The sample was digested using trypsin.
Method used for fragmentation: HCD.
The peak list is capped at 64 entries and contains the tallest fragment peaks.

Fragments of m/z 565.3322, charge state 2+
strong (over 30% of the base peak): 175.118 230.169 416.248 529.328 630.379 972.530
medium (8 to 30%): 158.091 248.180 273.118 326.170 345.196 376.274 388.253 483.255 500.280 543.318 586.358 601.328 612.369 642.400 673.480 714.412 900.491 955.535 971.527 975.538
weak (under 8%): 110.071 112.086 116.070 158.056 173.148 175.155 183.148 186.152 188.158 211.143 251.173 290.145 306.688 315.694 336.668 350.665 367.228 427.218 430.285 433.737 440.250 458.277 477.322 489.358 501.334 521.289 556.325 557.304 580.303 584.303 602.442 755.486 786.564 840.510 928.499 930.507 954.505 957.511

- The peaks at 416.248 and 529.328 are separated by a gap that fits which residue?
  The gap comes to 113.080. The residue that fits is leucine or isoleucine (L/I), residue mass 113.084.

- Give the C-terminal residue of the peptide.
  R (arginine).

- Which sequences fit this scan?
  - (tmt)-WITPLDR (prob. 98%)

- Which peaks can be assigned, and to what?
  imm(R-NH3): 112.086
y(1)-NH3: 158.091
y(1): 175.118
int(PL-CO): 183.148
int(PL): 211.143
intact tag: 230.169
y(2)-NH3: 273.118
y(2): 290.145
int(PLD): 326.170
a(1): 388.253
b(1): 416.248
int(TPLD): 427.218
y(4)-NH3: 483.255
y(4): 500.280
a(2): 501.334
b(2): 529.328
p-H2O²⁺: 556.325
y(5)-NH3: 584.303
y(5): 601.328
b(3)-H2O: 612.369
b(3): 630.379
y(6): 714.412
b(5): 840.510
b(6): 955.535

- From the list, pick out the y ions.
  y1, y2, y4, y5 and y6.